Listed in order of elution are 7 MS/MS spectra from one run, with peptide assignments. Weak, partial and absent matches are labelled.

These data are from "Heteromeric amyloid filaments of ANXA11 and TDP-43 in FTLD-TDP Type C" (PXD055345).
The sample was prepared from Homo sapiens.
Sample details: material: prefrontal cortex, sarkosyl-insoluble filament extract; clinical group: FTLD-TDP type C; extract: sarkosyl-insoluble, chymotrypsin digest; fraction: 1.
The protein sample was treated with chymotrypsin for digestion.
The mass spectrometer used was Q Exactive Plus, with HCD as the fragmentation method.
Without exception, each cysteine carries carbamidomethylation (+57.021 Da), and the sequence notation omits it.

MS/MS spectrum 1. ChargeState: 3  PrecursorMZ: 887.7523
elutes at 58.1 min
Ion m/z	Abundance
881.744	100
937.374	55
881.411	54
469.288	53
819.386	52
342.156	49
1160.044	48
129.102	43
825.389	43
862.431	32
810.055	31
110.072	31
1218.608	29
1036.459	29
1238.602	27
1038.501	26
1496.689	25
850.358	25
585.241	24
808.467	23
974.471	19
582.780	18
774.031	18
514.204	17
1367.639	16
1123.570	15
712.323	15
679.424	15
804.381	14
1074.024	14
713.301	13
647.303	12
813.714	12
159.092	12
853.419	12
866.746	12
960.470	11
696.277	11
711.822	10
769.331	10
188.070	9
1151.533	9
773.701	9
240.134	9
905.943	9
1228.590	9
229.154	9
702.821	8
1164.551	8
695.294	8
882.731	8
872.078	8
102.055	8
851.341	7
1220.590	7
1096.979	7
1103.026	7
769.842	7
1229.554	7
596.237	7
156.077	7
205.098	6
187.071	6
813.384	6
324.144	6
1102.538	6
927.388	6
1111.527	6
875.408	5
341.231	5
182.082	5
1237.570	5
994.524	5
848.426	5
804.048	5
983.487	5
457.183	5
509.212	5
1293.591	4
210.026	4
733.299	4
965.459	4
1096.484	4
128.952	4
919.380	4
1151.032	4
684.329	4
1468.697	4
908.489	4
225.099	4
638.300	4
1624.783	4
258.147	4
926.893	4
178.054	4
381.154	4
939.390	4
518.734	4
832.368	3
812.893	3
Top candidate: RALQPLEEGEDEEKVSHQAGDHW via the M+1 peak
Estimated probability: 99%
Not ruled out: none in contention
Theoretical neutral mass: 2659.2263 Da; Bond coverage: 18 of 22; Measured neutral mass: 2660.235 Da (M+1 peak); Order not shown by the fragments: R1-L3, P5-L6, E8-G9
Peak identities: y1 (205.098) | y2 (342.156) | y3 (457.183) | y4 (514.204) | y5 (585.241) | y6 (713.301) | y7 (850.358) | y9 (1036.459) | y9 2+ (518.734) | y10 (1164.551) | y10 2+ (582.780) | y11 (1293.591) | y11 2+ (647.303) | y12 2+ (711.822) | y13 2+ (769.331) | y16 2+ (926.893) | y19 2+ (1096.484) | b3 (341.231) | b4 (469.288) | b6 (679.424) | b7 (808.467) | b9 (994.524) | b10 (1123.570) | b11 (1238.602) | b12 (1367.639) | b12 2+ (684.329) | b13 (1496.689) | b14 (1624.783) | b14 2+ (812.893) | b15 2+ (862.431) | b16 2+ (905.943) | b17 2+ (974.471) | b18 2+ (1038.501) | b19 2+ (1074.024) | b20 2+ (1102.538) | b21 2+ (1160.044) | b22 2+ (1228.590) | y2-H2O (324.144) | y6-H2O (695.294) | y6-NH3 (696.277) | y8-H2O (919.380) | y11-H2O 2+ (638.300) | y12-H2O 2+ (702.821) | b11-H2O (1220.590) | b14-NH3 2+ (804.381) | b15-H2O 2+ (853.419) | b17-H2O 2+ (965.459) | b21-H2O 2+ (1151.032) | b21-NH3 2+ (1151.533) | a13 (1468.697) | precursor-H2O 3+ (881.411) | precursor-NH3 3+ (881.744) | int EG (187.071) | int SH (225.099) | int EK-H2O (240.134) | int EK (258.147) | int AGDH (381.154) | immonium E (102.055) | immonium H (110.072) | immonium W (159.092) | y12 2+ isotope (712.323) | y16 2+ isotope (927.388) | y19 2+ isotope (1096.979)

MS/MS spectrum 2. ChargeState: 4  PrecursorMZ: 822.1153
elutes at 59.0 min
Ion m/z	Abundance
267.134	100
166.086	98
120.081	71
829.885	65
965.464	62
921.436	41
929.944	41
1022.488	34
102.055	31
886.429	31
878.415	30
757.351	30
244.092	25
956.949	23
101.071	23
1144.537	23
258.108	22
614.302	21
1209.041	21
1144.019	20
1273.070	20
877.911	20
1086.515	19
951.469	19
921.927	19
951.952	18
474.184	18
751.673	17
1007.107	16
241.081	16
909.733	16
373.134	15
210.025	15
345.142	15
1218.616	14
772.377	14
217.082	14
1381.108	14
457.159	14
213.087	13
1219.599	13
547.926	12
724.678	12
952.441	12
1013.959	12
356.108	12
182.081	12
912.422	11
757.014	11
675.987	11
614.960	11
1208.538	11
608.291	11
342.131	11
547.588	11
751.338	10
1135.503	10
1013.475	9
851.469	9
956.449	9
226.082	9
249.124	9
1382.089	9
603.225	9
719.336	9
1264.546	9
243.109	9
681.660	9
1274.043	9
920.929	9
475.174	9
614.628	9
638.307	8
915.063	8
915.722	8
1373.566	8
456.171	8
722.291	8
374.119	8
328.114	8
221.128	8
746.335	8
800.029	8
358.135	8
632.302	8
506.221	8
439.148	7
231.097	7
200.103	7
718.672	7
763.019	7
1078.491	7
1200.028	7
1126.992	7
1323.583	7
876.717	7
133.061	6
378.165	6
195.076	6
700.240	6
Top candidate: QAANERNVSTRQGMDLSANQDEETDQETF via the M+1 peak
Estimated probability: 99%
Not ruled out: none in contention
Theoretical neutral mass: 3283.4284 Da; Bond coverage: 15 of 28; Measured neutral mass: 3284.432 Da (M+1 peak); Order not shown by the fragments: Q1-A2, A3-M14, Q26-E27
Peak identities: y1 (166.086) | y2 (267.134) | b2 (200.103) | b14 2+ (772.377) | b15 2+ (829.885) | b16 2+ (886.429) | b17 2+ (929.944) | b18 2+ (965.464) | b19 2+ (1022.488) | b20 2+ (1086.515) | b20 3+ (724.678) | b21 2+ (1144.019) | b21 3+ (763.019) | b22 2+ (1208.538) | b23 2+ (1273.070) | b24 2+ (1323.583) | b25 2+ (1381.108) | y2-H2O (249.124) | y3-H2O (378.165) | y4-H2O (506.221) | b16-NH3 2+ (877.911) | b17-NH3 2+ (921.436) | b18-H2O 2+ (956.449) | b18-NH3 2+ (956.949) | b19-H2O 2+ (1013.475) | b22-NH3 2+ (1200.028) | b23-NH3 2+ (1264.546) | a1 (101.071) | int ET-H2O (213.087) | int TD (217.082) | int NE-H2O (226.082) | int ET (231.097) | int NQ (243.109) | int NE (244.092) | int QE (258.108) | int TDQ (345.142) | int DEE-H2O (356.108) | int NQD (358.135) | int QDE (373.134) | int DEE (374.119) | int ETDQ (474.184) | immonium E (102.055) | immonium F (120.081) | b16-NH3 2+ isotope (878.415) | b22 2+ isotope (1209.041)

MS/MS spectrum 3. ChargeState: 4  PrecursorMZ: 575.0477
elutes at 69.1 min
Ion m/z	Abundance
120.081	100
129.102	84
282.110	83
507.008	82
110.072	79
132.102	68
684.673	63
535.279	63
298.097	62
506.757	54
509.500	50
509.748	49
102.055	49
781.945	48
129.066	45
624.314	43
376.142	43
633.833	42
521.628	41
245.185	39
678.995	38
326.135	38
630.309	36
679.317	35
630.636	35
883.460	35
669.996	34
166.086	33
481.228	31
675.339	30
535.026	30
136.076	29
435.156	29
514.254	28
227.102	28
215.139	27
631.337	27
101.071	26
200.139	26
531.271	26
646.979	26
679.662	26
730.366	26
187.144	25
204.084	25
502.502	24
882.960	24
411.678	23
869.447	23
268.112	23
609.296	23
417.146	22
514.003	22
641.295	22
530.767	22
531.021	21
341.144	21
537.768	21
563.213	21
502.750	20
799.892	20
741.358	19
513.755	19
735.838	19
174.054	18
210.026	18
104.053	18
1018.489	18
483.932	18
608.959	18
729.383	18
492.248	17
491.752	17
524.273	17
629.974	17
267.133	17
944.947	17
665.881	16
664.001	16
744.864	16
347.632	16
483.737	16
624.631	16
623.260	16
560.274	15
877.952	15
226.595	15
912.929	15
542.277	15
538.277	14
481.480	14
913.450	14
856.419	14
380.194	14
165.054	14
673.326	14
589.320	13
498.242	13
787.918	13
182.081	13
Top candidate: HCHQMGVVHRDLKPEN(deam)LLL
Estimated probability: 65%
Not ruled out: HCHQMGVVHRDLKPENLLL via the M+1 peak (25%)
Measured neutral mass: 2296.162 Da
Peak identities (first sequence): y1 (132.102) | y2 (245.185) | b2 (298.097) | b3 (435.156) | b4 (563.213) | b4 2+ (282.110) | b5 2+ (347.632) | b6 2+ (376.142) | b12 2+ (735.838) | b13 2+ (799.892) | b15 2+ (912.929) | b15 3+ (608.959) | y11-H2O 2+ (665.881) | b3-H2O (417.146) | b17-NH3 2+ (1018.489) | immonium Q (101.071) | immonium E (102.055) | immonium M (104.053) | immonium H (110.072) | b15 3+ isotope (609.296)

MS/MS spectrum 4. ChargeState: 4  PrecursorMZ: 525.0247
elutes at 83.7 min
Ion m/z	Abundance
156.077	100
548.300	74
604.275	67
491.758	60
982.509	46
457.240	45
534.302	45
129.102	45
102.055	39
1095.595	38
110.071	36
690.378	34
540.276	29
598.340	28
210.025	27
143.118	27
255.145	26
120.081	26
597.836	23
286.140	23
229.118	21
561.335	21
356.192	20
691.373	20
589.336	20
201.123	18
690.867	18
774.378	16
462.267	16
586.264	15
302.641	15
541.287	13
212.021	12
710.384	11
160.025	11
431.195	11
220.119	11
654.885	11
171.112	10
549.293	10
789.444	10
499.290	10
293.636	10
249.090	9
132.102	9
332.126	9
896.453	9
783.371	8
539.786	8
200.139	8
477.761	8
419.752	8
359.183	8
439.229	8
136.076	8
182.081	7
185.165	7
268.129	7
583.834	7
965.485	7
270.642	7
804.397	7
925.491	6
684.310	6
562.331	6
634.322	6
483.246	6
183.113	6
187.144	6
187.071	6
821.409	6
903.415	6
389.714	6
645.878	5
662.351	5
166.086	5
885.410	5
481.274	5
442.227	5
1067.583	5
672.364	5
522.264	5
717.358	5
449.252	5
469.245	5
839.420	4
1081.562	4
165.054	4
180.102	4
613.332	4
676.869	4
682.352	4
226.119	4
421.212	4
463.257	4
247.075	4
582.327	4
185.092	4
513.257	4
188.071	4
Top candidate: AKVIHDNFGIVEGLM(ox)TTVH
Estimated probability: 98%
Not ruled out: none in contention
Theoretical neutral mass: 2096.0725 Da; Bond coverage: 13 of 18; Measured neutral mass: 2096.070 Da; Peptide ends: one end was not made by the enzyme; Order not shown by the fragments: A1-K2, V3-N7
Peak identities: y1 (156.077) | y2 (255.145) | y3 (356.192) | y4 (457.240) | y5 (604.275) | y5 2+ (302.641) | y6 (717.358) | y6 2+ (359.183) | y7 (774.378) | y8 (903.415) | b2 (200.139) | b7 2+ (389.714) | b8 (925.491) | b9 (982.509) | b9 2+ (491.758) | b10 (1095.595) | b10 2+ (548.300) | b11 2+ (597.836) | b12 2+ (662.351) | b13 2+ (690.867) | y4-H2O (439.229) | y4-H2O 2+ (220.119) | y5-CH4SO (540.276) | y5-H2O (586.264) | y5-CH4SO 2+ (270.642) | y5-H2O 2+ (293.636) | y7-CH4SO (710.384) | y8-CH4SO (839.420) | y8-H2O (885.410) | b2-NH3 (183.113) | b9-NH3 (965.485) | b9-NH3 2+ (483.246) | b10-NH3 2+ (539.786) | b13-NH3 2+ (682.352) | int GI-CO (143.118) | int GI (171.112) | int EG (187.071) | int TV (201.123) | int VE (229.118) | int M(ox)T (249.090) | int VEG-H2O (268.129) | int VEG (286.140) | immonium E (102.055) | immonium H (110.071) | immonium F (120.081) | b11 2+ isotope (598.340) | b13 2+ isotope (691.373)

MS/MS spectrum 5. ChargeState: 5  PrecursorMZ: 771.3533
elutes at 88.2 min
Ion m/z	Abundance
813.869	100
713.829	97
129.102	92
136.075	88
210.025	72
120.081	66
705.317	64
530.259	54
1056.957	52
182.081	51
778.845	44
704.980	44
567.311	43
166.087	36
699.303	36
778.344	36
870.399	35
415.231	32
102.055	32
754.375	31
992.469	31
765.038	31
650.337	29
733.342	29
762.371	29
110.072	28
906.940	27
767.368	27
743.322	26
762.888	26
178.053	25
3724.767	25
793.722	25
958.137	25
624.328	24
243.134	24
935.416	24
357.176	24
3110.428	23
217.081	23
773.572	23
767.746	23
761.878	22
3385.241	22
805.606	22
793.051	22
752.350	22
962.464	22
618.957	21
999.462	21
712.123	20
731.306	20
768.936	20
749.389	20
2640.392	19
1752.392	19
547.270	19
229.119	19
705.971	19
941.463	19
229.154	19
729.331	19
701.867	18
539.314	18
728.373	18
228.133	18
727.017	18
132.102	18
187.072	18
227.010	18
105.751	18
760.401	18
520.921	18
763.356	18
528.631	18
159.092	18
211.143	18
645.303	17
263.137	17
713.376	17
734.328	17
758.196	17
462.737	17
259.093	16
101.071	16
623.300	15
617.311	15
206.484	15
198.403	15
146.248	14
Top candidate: KCLKEAGHGPGKDEMTDEELAEGEEEIDHAEREL via the M+1 peak
Estimated probability: 90%
Not ruled out: none in contention
Theoretical neutral mass: 3850.7262 Da; Bond coverage: 9 of 33; Measured neutral mass: 3851.730 Da (M+1 peak); Order not shown by the fragments: K1-H8, G9-T16, G23-D28, H29-E33
Peak identities: y1 (132.102) | y6 (754.375) | y12 2+ (713.829) | y13 2+ (778.344) | y14 2+ (813.869) | y17 2+ (999.462) | b8 2+ (462.737) | b16 2+ (870.399) | b17 3+ (618.957) | b19 2+ (1056.957) | b19 3+ (704.980) | y2-H2O (243.134) | y9-H2O 2+ (547.270) | y12-NH3 2+ (705.317) | b6-NH3 (713.376) | precursor-NH3 5+ (767.746) | immonium E (102.055) | immonium H (110.072) | y13 2+ isotope (778.845)

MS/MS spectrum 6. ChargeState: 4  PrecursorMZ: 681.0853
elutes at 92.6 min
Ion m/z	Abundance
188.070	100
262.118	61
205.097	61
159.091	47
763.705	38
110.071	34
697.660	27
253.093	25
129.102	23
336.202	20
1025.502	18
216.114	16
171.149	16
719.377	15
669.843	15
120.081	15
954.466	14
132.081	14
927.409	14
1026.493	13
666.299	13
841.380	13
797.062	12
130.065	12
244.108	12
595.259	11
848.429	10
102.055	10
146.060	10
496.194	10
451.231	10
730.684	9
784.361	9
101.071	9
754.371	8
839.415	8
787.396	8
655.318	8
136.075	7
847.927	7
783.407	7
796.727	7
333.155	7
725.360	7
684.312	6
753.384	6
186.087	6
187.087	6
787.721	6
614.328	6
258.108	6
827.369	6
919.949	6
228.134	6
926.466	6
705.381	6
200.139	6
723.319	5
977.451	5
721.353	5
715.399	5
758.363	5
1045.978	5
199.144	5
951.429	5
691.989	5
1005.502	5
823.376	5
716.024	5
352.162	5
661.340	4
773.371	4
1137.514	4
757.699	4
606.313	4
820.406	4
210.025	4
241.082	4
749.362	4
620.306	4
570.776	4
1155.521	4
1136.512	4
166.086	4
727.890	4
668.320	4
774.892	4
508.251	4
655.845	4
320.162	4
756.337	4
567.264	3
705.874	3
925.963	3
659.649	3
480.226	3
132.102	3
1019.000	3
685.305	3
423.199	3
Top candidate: VVHDGFEGLAKGQVQEVGWHDVAGW via the M+1 peak
Estimated probability: 99%
Not ruled out: none in contention
Theoretical neutral mass: 2719.3143 Da; Bond coverage: 21 of 24; Measured neutral mass: 2720.312 Da (M+1 peak); Order not shown by the fragments: K11-Q13
Peak identities: y1 (205.097) | y2 (262.118) | y3 (333.155) | y6 (684.312) | y8 (927.409) | y10 (1155.521) | b2 (199.144) | b3 (336.202) | b4 (451.231) | b5 (508.251) | b6 (655.318) | b7 (784.361) | b8 (841.380) | b9 (954.466) | b10 (1025.502) | b13 2+ (669.843) | b14 2+ (719.377) | b15 2+ (783.407) | b16 2+ (847.927) | b18 2+ (925.963) | b20 3+ (725.360) | b21 3+ (763.705) | b22 3+ (796.727) | b23 3+ (820.406) | b24 3+ (839.415) | y1-H2O (187.087) | y2-H2O (244.108) | y6-H2O (666.299) | y10-H2O (1137.514) | b8-H2O (823.376) | b15-NH3 2+ (774.892) | a2 (171.149) | a9 (926.466) | int GQ (186.087) | int AK (200.139) | int QV (228.134) | int HD (253.093) | int QE (258.108) | int VHD (352.162) | int HDVA (423.199) | int GWHD (496.194) | immonium Q (101.071) | immonium E (102.055) | immonium H (110.071) | immonium F (120.081) | immonium W (159.091) | b22 3+ isotope (797.062) | b16 2+ isotope (848.429)

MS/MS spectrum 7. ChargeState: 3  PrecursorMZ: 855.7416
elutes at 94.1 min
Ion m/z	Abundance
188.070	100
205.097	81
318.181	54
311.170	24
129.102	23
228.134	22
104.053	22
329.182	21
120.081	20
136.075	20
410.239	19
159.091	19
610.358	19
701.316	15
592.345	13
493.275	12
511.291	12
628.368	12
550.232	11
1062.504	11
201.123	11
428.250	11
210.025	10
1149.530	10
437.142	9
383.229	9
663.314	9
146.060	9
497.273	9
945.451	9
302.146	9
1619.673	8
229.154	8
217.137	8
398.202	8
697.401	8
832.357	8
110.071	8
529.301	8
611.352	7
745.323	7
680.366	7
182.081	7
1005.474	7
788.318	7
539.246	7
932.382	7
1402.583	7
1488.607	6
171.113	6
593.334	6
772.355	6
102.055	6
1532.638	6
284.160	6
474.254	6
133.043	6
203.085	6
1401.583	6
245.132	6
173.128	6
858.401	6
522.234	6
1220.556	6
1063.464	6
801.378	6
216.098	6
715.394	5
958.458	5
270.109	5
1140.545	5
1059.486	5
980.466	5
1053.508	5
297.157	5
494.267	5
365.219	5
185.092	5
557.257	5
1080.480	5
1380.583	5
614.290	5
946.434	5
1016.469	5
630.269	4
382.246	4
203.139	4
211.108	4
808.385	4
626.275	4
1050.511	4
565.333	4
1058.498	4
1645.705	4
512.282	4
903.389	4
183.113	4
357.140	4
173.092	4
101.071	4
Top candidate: LNTVTVSPDGSLCASGGKDGQAMLW via the M+1 peak
Estimated probability: 99%
Not ruled out: none in contention
Theoretical neutral mass: 2563.2047 Da; Bond coverage: 14 of 24; Measured neutral mass: 2564.203 Da (M+1 peak); Order not shown by the fragments: L1-N2, P8-L12, G17-A22
Peak identities: y1 (205.097) | y2 (318.181) | y9 (1005.474) | y10 (1062.504) | y11 (1149.530) | y12 (1220.556) | y13 (1380.583) | b2 (228.134) | b3 (329.182) | b4 (428.250) | b5 (529.301) | b6 (628.368) | b7 (715.394) | b22 2+ (1058.498) | b2-NH3 (211.108) | b3-H2O (311.170) | b4-H2O (410.239) | b5-H2O (511.291) | b6-H2O (610.358) | b11-H2O (1053.508) | int ASG (216.098) | int PDG (270.109) | int VSP (284.160) | int SPDG (357.140) | immonium Q (101.071) | immonium M (104.053) | immonium C(cam) (133.043) | immonium W (159.091)